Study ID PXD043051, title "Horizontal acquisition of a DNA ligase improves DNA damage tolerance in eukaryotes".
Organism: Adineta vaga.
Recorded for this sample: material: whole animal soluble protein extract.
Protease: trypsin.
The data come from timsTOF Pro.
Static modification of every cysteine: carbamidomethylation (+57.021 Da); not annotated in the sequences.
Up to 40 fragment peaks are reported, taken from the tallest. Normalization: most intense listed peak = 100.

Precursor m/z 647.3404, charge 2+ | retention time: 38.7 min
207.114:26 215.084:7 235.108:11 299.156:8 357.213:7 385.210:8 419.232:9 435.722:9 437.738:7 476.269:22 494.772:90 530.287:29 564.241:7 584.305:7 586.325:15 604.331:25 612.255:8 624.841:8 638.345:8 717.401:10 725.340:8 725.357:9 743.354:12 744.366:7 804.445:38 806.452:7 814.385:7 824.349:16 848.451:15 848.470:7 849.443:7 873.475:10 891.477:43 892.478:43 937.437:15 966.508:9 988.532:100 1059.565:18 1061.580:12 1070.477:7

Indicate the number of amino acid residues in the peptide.
Residue count: 12.

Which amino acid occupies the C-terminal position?
K = lysine.

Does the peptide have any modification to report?
No, nothing to report.

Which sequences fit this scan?
SFAPSSLQTEVK [0.99]

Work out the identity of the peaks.
476.269 (y4) | 604.331 (y5) | 804.445 (y7) | 891.477 (y8) | 988.532 (y9) | 494.772 (y9^2+) | 1059.565 (y10) | 530.287 (y10^2+) | 235.108 (b2) | 357.213 (y3-18) | 586.325 (y5-18) | 873.475 (y8-18) | 207.114 (a2) | 385.210 (PSSL internal) | 892.478 (y8 iso1)

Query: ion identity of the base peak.
For m/z 988.532, the assignment is y9: the last 9 residues (PSSLQTEVK), charge 1+.

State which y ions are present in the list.
y4, y5, y7, y8, y9 and y10.

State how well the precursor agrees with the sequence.
Compared with the calculated m/z (647.3379), the error amounts to +3.9 ppm.

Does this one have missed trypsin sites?
No missed sites.